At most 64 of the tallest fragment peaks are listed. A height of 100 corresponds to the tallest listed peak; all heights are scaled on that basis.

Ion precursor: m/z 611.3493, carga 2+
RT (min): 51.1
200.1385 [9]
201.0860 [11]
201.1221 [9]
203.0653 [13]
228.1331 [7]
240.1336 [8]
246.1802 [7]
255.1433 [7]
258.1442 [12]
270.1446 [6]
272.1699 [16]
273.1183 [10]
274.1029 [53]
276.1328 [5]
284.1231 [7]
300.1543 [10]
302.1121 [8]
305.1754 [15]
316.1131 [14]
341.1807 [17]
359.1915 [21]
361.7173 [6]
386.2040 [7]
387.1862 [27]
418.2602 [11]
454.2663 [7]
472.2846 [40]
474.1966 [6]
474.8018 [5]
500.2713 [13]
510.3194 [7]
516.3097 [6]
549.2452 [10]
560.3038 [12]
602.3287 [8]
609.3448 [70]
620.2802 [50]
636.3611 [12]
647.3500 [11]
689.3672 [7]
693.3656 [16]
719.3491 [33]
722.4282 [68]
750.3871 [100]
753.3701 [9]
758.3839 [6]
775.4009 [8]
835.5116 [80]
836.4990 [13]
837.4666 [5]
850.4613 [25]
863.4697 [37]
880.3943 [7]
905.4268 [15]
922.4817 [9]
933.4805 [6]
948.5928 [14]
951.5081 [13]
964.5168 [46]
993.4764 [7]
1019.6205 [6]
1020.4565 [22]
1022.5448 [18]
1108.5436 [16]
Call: SDAILLHSLPR
Match confidence: confident
Formula: C54H92N16O16; Calculated monoisotopic mass: 1220.6877 Da; Mass error: -3.0 ppm; Explained intensity: 41%; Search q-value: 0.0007; Neutral mass: 1220.684 Da; Order not shown by the fragments: S1-D2, S8-L9, P10-R11
Peak identities:
200.1385 [9] [unknown]
201.0860 [11] [unknown]
201.1221 [9] [unknown]
203.0653 [13] [b(2)]
228.1331 [7] [unknown]
240.1336 [8] [unknown]
246.1802 [7] [unknown]
255.1433 [7] [y(2)-NH3]
258.1442 [12] [unknown]
270.1446 [6] [unknown]
272.1699 [16] [y(2)]
273.1183 [10] [unknown]
274.1029 [53] [b(3)]
276.1328 [5] [unknown]
284.1231 [7] [unknown]
300.1543 [10] [int DAI]
302.1121 [8] [unknown]
305.1754 [15] [y(5)²⁺]
316.1131 [14] [unknown]
341.1807 [17] [unknown]
359.1915 [21] [a(4)]
361.7173 [6] [y(6)²⁺]
386.2040 [7] [unknown]
387.1862 [27] [b(4)]
418.2602 [11] [y(7)²⁺]
454.2663 [7] [unknown]
472.2846 [40] [y(4)]
474.1966 [6] [unknown]
474.8018 [5] [y(8)²⁺]
500.2713 [13] [b(5)]
510.3194 [7] [y(9)²⁺]
516.3097 [6] [unknown]
549.2452 [10] [unknown]
560.3038 [12] [unknown]
602.3287 [8] [unknown]
609.3448 [70] [y(5)]
620.2802 [50] [unknown]
636.3611 [12] [unknown]
647.3500 [11] [unknown]
689.3672 [7] [unknown]
693.3656 [16] [unknown]
719.3491 [33] [unknown]
722.4282 [68] [y(6)]
750.3871 [100] [unknown]
753.3701 [9] [unknown]
758.3839 [6] [unknown]
775.4009 [8] [unknown]
835.5116 [80] [y(7)]
836.4990 [13] [unknown]
837.4666 [5] [unknown]
850.4613 [25] [unknown]
863.4697 [37] [unknown]
880.3943 [7] [unknown]
905.4268 [15] [unknown]
922.4817 [9] [unknown]
933.4805 [6] [unknown]
948.5928 [14] [y(8)]
951.5081 [13] [unknown]
964.5168 [46] [unknown]
993.4764 [7] [unknown]
1019.6205 [6] [unknown]
1020.4565 [22] [unknown]
1022.5448 [18] [unknown]
1108.5436 [16] [unknown]

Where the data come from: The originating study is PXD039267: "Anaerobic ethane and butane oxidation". Conditions of this sample: organism: enrichment culture dominated by Candidatus Alkanivorans nitratireducens; material: enrichment culture cells; treatment: butane and nitrate; time: Phase 2 (nitrite reduction after nitrate depletion); setting: anaerobic bioreactor. For digestion, trypsin was used. Fragmentation by HCD; spectra measured on Q Exactive.